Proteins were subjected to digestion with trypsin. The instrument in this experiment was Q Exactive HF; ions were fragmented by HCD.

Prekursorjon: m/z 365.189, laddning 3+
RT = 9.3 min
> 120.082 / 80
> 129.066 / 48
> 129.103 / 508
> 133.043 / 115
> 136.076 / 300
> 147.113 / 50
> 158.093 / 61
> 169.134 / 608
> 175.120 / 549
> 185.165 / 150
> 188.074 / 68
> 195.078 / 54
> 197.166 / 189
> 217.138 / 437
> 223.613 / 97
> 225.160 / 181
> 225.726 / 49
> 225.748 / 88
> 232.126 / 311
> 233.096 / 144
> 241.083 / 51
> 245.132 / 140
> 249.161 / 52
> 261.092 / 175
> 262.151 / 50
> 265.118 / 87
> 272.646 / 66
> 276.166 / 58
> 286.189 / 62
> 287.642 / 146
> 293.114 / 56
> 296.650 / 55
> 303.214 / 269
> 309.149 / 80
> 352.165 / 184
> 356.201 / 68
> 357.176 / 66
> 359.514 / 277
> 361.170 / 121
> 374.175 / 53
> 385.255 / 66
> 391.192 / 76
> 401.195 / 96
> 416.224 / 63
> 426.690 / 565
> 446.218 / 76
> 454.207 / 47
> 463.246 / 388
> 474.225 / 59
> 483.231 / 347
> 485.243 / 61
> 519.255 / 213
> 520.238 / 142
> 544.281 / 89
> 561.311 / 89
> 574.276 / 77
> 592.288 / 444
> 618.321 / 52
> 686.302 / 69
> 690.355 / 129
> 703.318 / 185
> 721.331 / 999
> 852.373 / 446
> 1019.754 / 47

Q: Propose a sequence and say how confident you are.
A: KLMEEC[+57.0215]KR
Estimated probability: 0.99
Alternatives: none close

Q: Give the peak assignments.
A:
- 175.120: y1
- 303.214: y2
- 463.246: y3
- 232.126: y3(2+)
- 592.288: y4
- 296.650: y4(2+)
- 721.331: y5
- 361.170: y5(2+)
- 852.373: y6
- 426.690: y6(2+)
- 483.231: y7(2+)
- 158.093: y1-17
- 286.189: y2-17
- 446.218: y3-17
- 223.613: y3-17(2+)
- 574.276: y4-18
- 287.642: y4-18(2+)
- 703.318: y5-18
- 352.165: y5-18(2+)
- 474.225: y7-18(2+)
- 225.160: b2-17
- 356.201: b3-17
- 485.243: b4-17
- 359.514: precursor-17(3+)
- 217.138: int. LM-28
- 233.096: int. ME-28
- 245.132: int. LM
- 261.092: int. ME
- 374.175: int. LME
- 133.043: imm. C(cam)

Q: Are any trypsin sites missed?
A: Total missed: 2 (after K1 and K7).

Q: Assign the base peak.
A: The identity of the m/z 721.331 peak is y5: the last 5 residues (EECKR), charge 1+.

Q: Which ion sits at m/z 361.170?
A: The signal at m/z 361.170 is annotated y5(2+): the last 5 residues (EECKR), charge 2+.